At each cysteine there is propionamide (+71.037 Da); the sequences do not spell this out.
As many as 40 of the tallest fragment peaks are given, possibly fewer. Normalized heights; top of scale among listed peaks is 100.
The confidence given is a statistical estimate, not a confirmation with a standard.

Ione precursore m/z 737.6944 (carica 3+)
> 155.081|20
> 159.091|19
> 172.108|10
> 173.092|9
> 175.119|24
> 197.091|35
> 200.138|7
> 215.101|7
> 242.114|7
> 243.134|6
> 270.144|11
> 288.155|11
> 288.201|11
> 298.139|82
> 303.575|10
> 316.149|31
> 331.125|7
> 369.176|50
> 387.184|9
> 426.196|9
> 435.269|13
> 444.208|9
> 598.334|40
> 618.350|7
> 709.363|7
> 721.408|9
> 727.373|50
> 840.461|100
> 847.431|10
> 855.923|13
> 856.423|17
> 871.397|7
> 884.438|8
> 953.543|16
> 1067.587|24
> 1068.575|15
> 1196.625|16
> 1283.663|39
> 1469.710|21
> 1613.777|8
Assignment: (ac)-TATAGGPGSWSENILEYFLR
Match probability: 0.99
PTMs: acetylation on the N-terminus
Formula: C100H147N25O32
Calculated mass: 2210.0644 Da
Share of listed intensity explained: 87%
Protein match: Family with sequence similarity 151 member B (FAM151B, A0A3Q1N8K4)
Neutral mass: 2210.061 Da
Order not shown by the fragments: T1-A2, G8-W10
What each peak is: 840.461 is y6; 298.139 is b3-H2O; 369.176 is b4-H2O; 727.373 is y5; 598.334 is y4; 1283.663 is y10; 197.091 is b2-H2O; 316.149 is b3; 1067.587 is y8; 175.119 is y1; 155.081 is internal GP; 159.091 is imm(W); 856.423 is y14 2+ iso1; 1196.625 is y9; 953.543 is y7; 435.269 is y3; 855.923 is y14 2+; 288.155 is a3; 288.201 is y2; 444.208 is b5; 173.092 is internal AT; 387.184 is b4; 426.196 is b5-H2O; 884.438 is y15 2+; 1613.777 is y13; 242.114 is internal PGS; 331.125 is internal SEN; 709.363 is y5-H2O; 215.101 is b2; 243.134 is internal LE

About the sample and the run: In terms of species, the sample is from Bos taurus. Peptides were generated by digestion with trypsin. Spectra from Q Exactive HF.